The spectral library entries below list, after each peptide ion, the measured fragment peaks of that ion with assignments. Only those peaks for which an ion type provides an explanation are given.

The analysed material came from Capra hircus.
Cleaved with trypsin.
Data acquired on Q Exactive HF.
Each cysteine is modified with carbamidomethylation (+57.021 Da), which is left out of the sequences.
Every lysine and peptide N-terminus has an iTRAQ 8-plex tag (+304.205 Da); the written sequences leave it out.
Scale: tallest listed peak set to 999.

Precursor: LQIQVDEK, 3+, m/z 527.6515
101.071	496	immonium Q
102.055	68	immonium E
242.150	112	internal QI
305.209	245	tag ion
390.297	81	a1
418.293	829	b1
451.315	297	y1
518.356	121	a2
546.352	999	b2
562.348	76	y2-H2O
580.358	153	y2
631.441	64	a3
659.437	192	b3
695.385	192	y3
787.496	110	b4
794.454	103	y4
Confidence in the match: 0.99

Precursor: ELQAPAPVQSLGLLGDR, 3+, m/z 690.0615
101.071	469	immonium Q
169.097	279	internal AP
169.134	756	internal PV-CO
175.119	534	y1
197.128	340	internal PV
330.141	111	y3-NH3
347.169	151	y3
406.255	117	a1
434.251	999	b1
460.251	152	y4
547.336	434	b2
630.357	602	y6
647.395	117	a3
675.394	848	b3
718.440	128	a4
743.443	238	y7
746.430	914	b4
830.473	482	y8
843.483	132	b5
886.526	210	a6
914.521	510	b6
941.504	165	y9-NH3
958.527	396	y9
1057.592	124	y10
1154.653	314	y11
Confidence in the match: 0.99

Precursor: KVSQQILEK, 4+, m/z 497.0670
101.071	360	immonium Q
102.055	94	immonium E
216.099	107	internal SQ
305.208	160	tag ion
369.256	999	b1²⁺
418.791	668	b2²⁺
451.315	377	y1
453.303	306	b3-H2O²⁺
517.330	159	b4-H2O²⁺
526.337	503	b4²⁺
562.350	112	y2-H2O
580.357	266	y2
590.367	575	b5²⁺
693.440	220	y3
Confidence in the match: 0.99

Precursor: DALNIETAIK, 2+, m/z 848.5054
228.135	92	internal LN
305.210	135	tag ion
420.235	999	b1
451.314	479	y1
463.278	136	a2
491.272	492	b2
564.399	187	y2
576.363	105	a3
604.354	369	b3
635.437	96	y3
690.403	91	a4
718.396	760	b4
736.488	86	y4
831.485	252	b5
865.527	85	y5
960.519	225	b6
1043.561	114	b7-H2O
1061.584	113	b7
1114.592	85	b8-H2O
1132.610	152	b8
Confidence in the match: 0.99

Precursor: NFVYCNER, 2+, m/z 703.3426
133.043	252	immonium C(cam)
136.076	389	immonium Y
158.093	164	y1-NH3
175.120	999	y1
401.180	254	y3-NH3
419.252	642	b1
538.328	393	a2
561.213	169	y4-NH3
566.321	563	b2
578.234	198	y4
665.390	331	b3
724.276	152	y5-NH3
741.296	418	y5
840.369	404	y6
987.439	282	y7
Confidence in the match: 0.99